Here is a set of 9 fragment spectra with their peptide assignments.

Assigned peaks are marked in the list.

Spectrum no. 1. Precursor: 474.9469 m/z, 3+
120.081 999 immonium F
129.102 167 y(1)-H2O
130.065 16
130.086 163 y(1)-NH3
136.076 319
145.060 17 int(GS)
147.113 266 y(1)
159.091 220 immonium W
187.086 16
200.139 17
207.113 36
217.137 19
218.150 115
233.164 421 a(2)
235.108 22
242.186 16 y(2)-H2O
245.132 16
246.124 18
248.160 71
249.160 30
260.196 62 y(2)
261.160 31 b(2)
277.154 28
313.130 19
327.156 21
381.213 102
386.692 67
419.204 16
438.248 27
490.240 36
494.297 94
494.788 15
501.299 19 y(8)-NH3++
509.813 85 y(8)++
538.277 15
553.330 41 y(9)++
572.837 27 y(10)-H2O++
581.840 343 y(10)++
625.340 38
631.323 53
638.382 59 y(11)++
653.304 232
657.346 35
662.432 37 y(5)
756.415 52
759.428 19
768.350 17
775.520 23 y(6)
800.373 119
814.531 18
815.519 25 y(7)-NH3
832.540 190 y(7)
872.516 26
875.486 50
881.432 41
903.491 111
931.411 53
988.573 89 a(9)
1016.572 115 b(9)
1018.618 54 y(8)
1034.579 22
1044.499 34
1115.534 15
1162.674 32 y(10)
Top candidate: FIGSWGLRVFLK (99%)
Modified residues: none
Matched intensity: 63%
Bonds covered: 10 of 11

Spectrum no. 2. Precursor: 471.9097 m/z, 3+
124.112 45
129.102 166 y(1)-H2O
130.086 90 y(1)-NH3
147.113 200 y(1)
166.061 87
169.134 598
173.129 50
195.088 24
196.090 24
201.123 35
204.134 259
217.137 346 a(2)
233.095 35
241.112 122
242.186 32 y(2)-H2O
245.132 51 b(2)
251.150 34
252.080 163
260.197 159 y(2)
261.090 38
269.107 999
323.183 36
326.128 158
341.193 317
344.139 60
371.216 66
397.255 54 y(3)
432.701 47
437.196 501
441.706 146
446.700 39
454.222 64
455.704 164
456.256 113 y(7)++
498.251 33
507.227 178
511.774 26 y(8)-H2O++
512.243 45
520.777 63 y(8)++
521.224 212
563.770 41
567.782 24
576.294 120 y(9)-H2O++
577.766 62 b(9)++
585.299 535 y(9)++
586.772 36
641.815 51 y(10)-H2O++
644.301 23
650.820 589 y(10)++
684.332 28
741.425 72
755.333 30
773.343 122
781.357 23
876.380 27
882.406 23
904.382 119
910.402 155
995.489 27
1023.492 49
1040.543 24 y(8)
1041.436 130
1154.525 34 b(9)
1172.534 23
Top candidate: LMEETRQEHLK (99%)
Modified residues: none
Matched intensity: 33%
Bonds covered: 7 of 10

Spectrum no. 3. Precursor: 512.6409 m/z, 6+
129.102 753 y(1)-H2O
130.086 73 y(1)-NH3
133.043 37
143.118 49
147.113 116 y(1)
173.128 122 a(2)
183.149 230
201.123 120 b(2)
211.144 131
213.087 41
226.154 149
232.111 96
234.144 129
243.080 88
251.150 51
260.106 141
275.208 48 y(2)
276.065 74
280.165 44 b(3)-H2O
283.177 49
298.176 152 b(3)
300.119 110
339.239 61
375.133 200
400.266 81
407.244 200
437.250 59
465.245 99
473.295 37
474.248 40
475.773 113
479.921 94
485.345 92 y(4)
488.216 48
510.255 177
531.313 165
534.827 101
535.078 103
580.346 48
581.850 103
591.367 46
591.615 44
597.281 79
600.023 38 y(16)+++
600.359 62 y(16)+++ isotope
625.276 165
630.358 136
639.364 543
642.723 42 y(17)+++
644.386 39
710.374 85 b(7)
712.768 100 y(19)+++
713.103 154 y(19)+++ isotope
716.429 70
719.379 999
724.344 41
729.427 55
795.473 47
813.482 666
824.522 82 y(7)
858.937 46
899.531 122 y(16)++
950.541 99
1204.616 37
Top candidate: LSPISPDPKPIKPETGKPHVKPIEPIKK (90%)
Modified residues: none
Matched intensity: 26%
Bonds covered: 10 of 27

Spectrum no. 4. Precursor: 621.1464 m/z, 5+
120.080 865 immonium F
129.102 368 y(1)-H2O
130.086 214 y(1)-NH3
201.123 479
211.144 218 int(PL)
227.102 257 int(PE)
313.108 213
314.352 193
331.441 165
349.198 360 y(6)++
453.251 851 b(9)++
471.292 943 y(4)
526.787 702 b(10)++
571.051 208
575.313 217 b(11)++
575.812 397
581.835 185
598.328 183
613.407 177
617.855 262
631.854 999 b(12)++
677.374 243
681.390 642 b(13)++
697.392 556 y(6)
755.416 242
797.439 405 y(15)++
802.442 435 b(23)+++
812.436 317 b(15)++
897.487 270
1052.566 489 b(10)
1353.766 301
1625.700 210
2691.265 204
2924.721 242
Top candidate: IARGAALDHFPLVFDALARLAADPEPQVK (90%)
Modified residues: none
Matched intensity: 68%
Bonds covered: 9 of 28

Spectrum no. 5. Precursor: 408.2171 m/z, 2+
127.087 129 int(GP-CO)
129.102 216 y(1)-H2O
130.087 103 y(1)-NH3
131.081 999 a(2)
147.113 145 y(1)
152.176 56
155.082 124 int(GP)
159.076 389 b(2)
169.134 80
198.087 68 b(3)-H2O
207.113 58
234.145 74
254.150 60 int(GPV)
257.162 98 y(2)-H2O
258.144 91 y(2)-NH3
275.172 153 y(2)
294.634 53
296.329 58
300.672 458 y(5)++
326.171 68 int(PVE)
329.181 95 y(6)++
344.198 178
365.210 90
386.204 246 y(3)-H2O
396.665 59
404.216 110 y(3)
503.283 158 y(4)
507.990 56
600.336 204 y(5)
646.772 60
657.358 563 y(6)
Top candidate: SAGPVEQK (99%)
Modified residues: none
Matched intensity: 85%
Bonds covered: 6 of 7

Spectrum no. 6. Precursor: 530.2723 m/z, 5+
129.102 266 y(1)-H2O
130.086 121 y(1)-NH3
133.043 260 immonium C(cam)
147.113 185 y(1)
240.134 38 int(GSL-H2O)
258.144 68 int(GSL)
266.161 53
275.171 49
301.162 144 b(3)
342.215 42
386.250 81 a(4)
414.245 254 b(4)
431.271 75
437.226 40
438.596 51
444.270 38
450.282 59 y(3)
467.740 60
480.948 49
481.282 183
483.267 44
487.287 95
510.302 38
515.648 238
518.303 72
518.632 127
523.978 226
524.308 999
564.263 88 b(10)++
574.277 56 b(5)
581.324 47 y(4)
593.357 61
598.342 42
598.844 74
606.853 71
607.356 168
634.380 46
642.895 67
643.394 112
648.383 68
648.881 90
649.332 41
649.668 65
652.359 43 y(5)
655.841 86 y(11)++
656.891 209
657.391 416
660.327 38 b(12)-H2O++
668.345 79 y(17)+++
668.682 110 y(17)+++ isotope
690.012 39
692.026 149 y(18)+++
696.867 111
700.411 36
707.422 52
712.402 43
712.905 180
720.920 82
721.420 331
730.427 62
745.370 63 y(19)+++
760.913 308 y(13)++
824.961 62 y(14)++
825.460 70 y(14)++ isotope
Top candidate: RGSLC(+57.02)AGC(+57.02)HKPIAGRC(+57.02)ITAMFRK (99%)
Modified residues: carbamidomethylation on C5, carbamidomethylation on C8 and carbamidomethylation on C16
Matched intensity: 35%
Bonds covered: 11 of 22

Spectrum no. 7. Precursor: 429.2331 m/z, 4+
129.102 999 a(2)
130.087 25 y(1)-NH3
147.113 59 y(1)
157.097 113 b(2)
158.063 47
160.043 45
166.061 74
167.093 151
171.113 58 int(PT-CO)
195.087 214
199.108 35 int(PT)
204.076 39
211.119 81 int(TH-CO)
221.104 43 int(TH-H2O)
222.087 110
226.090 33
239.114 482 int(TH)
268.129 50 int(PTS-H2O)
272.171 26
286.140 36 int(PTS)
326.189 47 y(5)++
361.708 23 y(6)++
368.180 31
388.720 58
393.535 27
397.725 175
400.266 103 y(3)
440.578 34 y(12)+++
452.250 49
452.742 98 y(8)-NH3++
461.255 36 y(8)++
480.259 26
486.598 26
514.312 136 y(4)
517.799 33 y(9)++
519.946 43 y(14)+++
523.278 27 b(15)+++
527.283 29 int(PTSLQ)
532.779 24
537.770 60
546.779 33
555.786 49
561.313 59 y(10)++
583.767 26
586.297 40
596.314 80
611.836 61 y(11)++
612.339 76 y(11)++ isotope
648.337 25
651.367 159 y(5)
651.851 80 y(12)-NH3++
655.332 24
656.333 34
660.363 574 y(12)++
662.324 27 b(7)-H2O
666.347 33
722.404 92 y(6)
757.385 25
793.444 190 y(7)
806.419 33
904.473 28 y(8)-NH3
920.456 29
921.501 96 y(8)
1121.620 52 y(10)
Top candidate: GVTHPTSLQAAHNPRK (99%)
Modified residues: none
Matched intensity: 71%
Bonds covered: 12 of 15

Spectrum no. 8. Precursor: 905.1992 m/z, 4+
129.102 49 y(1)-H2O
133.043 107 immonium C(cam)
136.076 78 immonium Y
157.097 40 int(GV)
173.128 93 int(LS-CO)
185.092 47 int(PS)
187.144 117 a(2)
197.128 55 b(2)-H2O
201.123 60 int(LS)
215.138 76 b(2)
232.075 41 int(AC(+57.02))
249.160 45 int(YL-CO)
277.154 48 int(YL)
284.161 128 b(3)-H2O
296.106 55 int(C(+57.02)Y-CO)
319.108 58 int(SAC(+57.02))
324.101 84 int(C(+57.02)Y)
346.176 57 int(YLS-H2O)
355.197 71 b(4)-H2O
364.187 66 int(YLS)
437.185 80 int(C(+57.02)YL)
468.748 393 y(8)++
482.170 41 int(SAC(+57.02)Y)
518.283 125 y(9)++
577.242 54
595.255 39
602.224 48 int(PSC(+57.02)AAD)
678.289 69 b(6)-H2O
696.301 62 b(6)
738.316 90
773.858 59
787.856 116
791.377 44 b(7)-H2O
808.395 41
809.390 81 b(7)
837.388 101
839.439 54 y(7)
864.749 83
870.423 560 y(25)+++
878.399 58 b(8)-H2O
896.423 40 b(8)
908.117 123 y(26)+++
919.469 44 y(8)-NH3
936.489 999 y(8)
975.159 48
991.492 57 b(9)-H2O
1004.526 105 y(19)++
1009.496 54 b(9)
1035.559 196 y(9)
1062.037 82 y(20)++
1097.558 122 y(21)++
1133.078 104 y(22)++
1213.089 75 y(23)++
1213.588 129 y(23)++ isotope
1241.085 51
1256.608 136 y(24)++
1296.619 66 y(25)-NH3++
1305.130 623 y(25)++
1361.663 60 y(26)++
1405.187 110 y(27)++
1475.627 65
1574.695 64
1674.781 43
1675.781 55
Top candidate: LTSAC(+57.02)YLSLPSC(+57.02)AADSARIGSMNGVVPSFQRSSK (90%)
Modified residues: carbamidomethylation on C5 and carbamidomethylation on C12
Matched intensity: 87%
Bonds covered: 14 of 33

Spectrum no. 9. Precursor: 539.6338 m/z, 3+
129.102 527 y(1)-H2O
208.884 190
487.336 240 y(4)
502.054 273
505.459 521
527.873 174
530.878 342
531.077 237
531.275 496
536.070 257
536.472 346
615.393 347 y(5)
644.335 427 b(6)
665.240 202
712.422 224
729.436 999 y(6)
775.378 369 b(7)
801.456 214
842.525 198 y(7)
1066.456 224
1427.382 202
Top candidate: KINSSNMLNQARLK (90%)
Modified residues: none
Matched intensity: 44%
Bonds covered: 5 of 13

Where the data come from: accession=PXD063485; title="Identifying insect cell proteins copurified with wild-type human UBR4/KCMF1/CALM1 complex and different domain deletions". The sample comes from Trichoplusia ni. Conditions of this sample: strain: High Five cells; material: purified recombinant human UBR4/KCMF1/CALM1 complex with copurified insect proteins; extract: HisTrap affinity and size-exclusion purification. The protease used was trypsin. Note that the data were acquired on Orbitrap Exploris 480 with HCD fragmentation.